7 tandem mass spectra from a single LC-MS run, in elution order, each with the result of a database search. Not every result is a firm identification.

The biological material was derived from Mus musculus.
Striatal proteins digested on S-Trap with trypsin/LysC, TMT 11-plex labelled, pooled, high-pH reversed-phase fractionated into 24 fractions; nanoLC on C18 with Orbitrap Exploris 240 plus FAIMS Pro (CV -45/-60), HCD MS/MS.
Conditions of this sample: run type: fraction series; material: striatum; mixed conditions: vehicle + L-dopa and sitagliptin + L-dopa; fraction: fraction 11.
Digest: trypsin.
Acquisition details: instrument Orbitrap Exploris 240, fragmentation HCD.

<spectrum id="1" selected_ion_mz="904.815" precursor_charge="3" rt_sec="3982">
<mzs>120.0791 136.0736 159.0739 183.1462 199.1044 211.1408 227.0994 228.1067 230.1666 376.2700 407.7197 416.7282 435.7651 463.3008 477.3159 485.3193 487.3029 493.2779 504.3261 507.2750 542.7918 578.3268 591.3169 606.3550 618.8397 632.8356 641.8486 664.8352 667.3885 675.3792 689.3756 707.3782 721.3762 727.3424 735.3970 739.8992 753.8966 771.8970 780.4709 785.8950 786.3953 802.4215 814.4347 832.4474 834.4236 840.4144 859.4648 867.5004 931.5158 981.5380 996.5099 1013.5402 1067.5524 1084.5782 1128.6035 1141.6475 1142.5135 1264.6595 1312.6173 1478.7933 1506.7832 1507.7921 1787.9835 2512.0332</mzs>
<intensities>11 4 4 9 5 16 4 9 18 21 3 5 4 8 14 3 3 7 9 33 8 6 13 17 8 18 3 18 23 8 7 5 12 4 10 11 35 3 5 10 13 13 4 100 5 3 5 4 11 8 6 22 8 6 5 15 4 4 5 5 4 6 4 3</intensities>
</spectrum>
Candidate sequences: {"[+229.1629]-LAARQEDAPM[+15.9949]IEPLVPEETK[+229.1629] at M+1": "firm"}
Monoisotopic mass: 2710.4617 Da
Species: Mus musculus
Peak assignments: y1+ at 376.27, y2+ at 477.32, y3+ at 606.36, y4+ at 735.40, y5+ at 832.45, y5++ at 416.73, y6+ at 931.52, y8+ at 1141.65, y12++ at 814.43, b3+ at 485.32, b7+ at 1013.54, b7++ at 507.28, b8+ at 1084.58, b8++ at 542.79, b9++ at 591.32, b10++ at 664.84, b11++ at 721.38, b12++ at 785.90, b13++ at 834.42, y5-H2O++ at 407.72, b7-NH3+ at 996.51, b8-NH3+ at 1067.55, b10-CH4SO+ at 1264.66, b12-CH4SO+ at 1506.78, internal PL-CO at 183.15, internal EP-CO at 199.10, internal PL at 211.14, internal EP at 227.10, whole tag at 230.17, b12++ isotope at 786.40, b12-CH4SO+ isotope at 1507.79

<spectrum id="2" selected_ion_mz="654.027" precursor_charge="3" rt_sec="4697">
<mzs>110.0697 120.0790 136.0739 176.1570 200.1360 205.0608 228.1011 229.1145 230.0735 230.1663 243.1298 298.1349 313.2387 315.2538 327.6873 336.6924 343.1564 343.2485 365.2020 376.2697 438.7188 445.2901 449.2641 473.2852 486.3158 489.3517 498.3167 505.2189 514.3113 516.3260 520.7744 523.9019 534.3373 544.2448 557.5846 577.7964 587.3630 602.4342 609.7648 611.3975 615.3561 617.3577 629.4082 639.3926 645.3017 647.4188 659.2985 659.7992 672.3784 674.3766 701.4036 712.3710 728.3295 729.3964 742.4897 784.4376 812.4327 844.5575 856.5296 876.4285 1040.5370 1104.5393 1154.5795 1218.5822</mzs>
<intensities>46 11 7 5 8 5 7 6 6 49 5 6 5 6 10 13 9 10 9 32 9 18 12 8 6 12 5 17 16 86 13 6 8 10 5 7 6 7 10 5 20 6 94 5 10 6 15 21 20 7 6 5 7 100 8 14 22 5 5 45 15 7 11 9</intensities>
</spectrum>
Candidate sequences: unknown

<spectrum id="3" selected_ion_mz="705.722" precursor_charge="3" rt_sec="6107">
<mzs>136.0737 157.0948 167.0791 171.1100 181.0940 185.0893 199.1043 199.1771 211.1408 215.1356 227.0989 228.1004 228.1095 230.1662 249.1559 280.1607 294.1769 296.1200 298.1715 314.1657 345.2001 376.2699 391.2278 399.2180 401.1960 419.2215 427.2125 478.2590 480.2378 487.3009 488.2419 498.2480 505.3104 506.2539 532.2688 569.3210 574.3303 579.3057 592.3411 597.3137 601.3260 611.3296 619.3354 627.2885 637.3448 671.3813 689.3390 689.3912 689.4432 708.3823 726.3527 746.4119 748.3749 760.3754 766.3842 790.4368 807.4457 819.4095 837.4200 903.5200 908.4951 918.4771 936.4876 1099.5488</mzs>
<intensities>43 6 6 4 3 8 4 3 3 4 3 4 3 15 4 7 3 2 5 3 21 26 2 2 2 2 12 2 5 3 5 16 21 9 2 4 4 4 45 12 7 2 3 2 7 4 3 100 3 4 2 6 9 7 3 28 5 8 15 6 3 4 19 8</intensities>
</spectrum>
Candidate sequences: {"EPLPSLEAVYLITPSEK[+229.1629]": "firm"}
Monoisotopic mass: 2114.1714 Da
Species: Mus musculus
Peak assignments: y1+ at 376.27, y2+ at 505.31, y3+ at 592.34, y4+ at 689.39, y4++ at 345.20, y5+ at 790.44, y6+ at 903.52, b2+ at 227.10, b6+ at 637.34, b7+ at 766.38, b8+ at 837.42, b9+ at 936.49, b10+ at 1099.55, y2-H2O+ at 487.30, y3-H2O+ at 574.33, y4-H2O+ at 671.38, b4-H2O+ at 419.22, b5-H2O+ at 506.25, b6-H2O+ at 619.34, b7-H2O+ at 748.37, b8-H2O+ at 819.41, b9-H2O+ at 918.48, a2+ at 199.10, a9+ at 908.50, internal PS-CO at 157.09, internal PS-H2O at 167.08, internal AV at 171.11, internal PS at 185.09, internal PL at 211.14, internal IT at 215.14, internal LPS-H2O at 280.16, internal LPS at 298.17, internal LEA at 314.17, internal ITPS at 399.22, internal SLEA at 401.20, internal PSLE at 427.21, internal PSLEA at 498.25, internal PSLEAV at 597.31, Imm-Y at 136.07, whole tag at 230.17

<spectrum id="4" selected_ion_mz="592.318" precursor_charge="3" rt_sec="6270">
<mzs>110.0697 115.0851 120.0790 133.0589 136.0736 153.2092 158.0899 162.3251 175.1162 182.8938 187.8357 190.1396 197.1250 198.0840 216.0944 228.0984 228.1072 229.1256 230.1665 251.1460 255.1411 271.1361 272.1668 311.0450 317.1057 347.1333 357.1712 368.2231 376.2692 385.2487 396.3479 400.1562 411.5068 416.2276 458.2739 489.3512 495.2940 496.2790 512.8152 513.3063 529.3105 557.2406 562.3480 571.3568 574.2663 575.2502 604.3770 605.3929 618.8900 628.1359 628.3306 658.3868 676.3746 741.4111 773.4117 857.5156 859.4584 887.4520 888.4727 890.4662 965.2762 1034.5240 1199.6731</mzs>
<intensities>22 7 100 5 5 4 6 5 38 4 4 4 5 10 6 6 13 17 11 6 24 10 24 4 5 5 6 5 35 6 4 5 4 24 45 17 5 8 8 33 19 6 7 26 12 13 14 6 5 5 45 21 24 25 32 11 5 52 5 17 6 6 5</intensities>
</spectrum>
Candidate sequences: {"[+229.1629]-LDLSN[+0.9840]NFLDQLPR": "good", "[+229.1629]-LDLSNN[+0.9840]FLDQLPR": "speculative"}
Monoisotopic mass: 1773.9464 Da
Species: Mus musculus
Peak assignments for the first candidate: y1+ at 175.12, y2+ at 272.17, y3+ at 385.25, y4+ at 513.31, y5+ at 628.33, y6+ at 741.41, y7+ at 888.47, b2+ at 458.27, b3+ at 571.36, b4+ at 658.39, b5+ at 773.41, b6+ at 887.45, b7+ at 1034.52, y1-NH3+ at 158.09, y2-NH3+ at 255.14, y3-NH3+ at 368.22, y4-H2O+ at 495.29, y4-NH3+ at 496.28, a6+ at 859.46, internal SN[+0.9840]N at 317.11, internal LDQ at 357.17, Imm-F at 120.08, whole tag at 230.17

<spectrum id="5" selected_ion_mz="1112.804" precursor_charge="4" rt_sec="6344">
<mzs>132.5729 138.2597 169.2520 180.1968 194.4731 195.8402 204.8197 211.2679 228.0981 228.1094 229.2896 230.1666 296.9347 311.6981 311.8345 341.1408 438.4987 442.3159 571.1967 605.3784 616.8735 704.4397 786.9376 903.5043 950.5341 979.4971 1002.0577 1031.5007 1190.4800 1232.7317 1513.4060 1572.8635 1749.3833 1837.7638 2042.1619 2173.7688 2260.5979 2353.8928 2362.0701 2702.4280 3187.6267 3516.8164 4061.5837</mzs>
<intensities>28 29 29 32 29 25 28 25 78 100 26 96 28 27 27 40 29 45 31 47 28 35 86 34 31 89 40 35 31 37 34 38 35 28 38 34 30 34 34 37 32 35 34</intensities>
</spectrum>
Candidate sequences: {"[+229.1629]-LVYVC[+57.0215]DPVM[+15.9949]GDK[+229.1629]WN[+0.9840]GEGSMYVPQDLLPVYRDK[+229.1629]": "tentative"}
Peak assignments: y8+ at 1232.73, y8++ at 616.87, y11+ at 1572.86, y11++ at 786.94, b2+ at 442.32, b3+ at 605.38, b4+ at 704.44, b6+ at 979.50, whole tag at 230.17

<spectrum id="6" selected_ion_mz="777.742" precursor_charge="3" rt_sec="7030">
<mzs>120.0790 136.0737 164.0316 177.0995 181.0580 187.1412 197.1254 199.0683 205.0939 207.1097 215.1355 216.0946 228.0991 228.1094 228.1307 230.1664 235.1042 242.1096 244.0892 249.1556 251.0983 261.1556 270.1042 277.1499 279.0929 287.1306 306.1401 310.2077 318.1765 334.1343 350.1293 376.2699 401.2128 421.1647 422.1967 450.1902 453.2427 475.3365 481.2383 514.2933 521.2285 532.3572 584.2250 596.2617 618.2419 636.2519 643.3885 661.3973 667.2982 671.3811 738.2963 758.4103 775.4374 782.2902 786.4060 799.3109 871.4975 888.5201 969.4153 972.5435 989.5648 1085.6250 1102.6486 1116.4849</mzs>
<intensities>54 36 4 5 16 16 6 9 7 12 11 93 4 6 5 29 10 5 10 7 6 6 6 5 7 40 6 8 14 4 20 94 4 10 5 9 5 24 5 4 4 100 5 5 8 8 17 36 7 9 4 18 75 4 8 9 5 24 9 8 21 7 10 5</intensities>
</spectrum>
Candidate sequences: {"SQAYADYIGFILTLNEGVK[+229.1629]": "firm"}
Monoisotopic mass: 2330.2361 Da
Species: Mus musculus
Peak assignments: y1+ at 376.27, y2+ at 475.34, y3+ at 532.36, y4+ at 661.40, y5+ at 775.44, y6+ at 888.52, y7+ at 989.56, y8+ at 1102.65, b2+ at 216.09, b3+ at 287.13, b4+ at 450.19, b5+ at 521.23, b6+ at 636.25, b7+ at 799.31, b9+ at 969.42, b10+ at 1116.48, y4-H2O+ at 643.39, y5-NH3+ at 758.41, y6-NH3+ at 871.50, y7-NH3+ at 972.54, y8-NH3+ at 1085.63, b2-NH3+ at 199.07, b3-NH3+ at 270.10, b6-H2O+ at 618.24, b7-NH3+ at 782.29, a4+ at 422.20, internal GF-CO at 177.10, internal LT-CO at 187.14, internal LT-H2O at 197.13, internal GF at 205.09, internal AY-CO at 207.11, internal LT at 215.14, internal LN at 228.13, internal AY at 235.10, internal NE at 244.09, internal YI-CO at 249.16, internal DY-CO at 251.10, internal FI at 261.16, internal YI at 277.15, internal DY at 279.09, internal AYA at 306.14, internal IGF at 318.18, internal YAD at 350.13, internal AYAD at 421.16, internal YIGF at 481.24, Imm-F at 120.08, Imm-Y at 136.07, whole tag at 230.17

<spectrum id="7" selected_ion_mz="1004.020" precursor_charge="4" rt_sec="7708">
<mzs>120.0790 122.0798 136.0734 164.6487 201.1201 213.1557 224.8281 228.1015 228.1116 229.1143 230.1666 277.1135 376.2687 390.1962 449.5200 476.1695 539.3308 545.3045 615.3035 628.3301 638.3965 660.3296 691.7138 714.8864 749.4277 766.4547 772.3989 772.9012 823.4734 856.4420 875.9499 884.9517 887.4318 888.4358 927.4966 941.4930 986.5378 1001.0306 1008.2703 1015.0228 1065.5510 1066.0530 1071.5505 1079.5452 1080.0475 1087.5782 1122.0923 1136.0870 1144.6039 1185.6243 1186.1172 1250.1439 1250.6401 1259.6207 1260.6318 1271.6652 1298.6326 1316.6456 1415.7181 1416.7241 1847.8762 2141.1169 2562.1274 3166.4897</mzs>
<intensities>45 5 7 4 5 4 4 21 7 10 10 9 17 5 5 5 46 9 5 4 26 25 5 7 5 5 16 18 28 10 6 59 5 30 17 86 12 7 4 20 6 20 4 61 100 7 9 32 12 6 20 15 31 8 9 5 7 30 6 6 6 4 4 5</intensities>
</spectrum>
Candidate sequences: {"[+229.1629]-SLDDIDLSALRDPAGIFELVEVVGN[+0.9840]GTYGQVYK[+229.1629]": "good"}
Monoisotopic mass: 4012.1087 Da
Species: Mus musculus
Peak assignments: y1+ at 376.27, y2+ at 539.33, y3+ at 638.40, y4+ at 766.45, y5+ at 823.47, y6+ at 986.54, y7+ at 1087.58, y8+ at 1144.60, y9+ at 1259.62, y10+ at 1316.65, y11+ at 1415.72, b3+ at 545.30, b4+ at 660.33, b6+ at 888.44, b11++ at 714.89, b12++ at 772.40, b14++ at 856.44, b15++ at 884.95, b16++ at 941.49, b17++ at 1015.02, b18++ at 1079.55, b19++ at 1136.09, b20++ at 1185.62, b21++ at 1250.14, y4-NH3+ at 749.43, y10-H2O+ at 1298.63, b15-H2O++ at 875.95, internal LS at 201.12, internal LV at 213.16, internal LD at 229.11, internal FE at 277.11, internal IFE at 390.20, internal PAGIFE at 615.30, Imm-F at 120.08, Imm-Y at 136.07, whole tag at 230.17, b12++ isotope at 772.90, b18++ isotope at 1080.05, b21++ isotope at 1250.64, y9+ isotope at 1260.63, y11+ isotope at 1416.72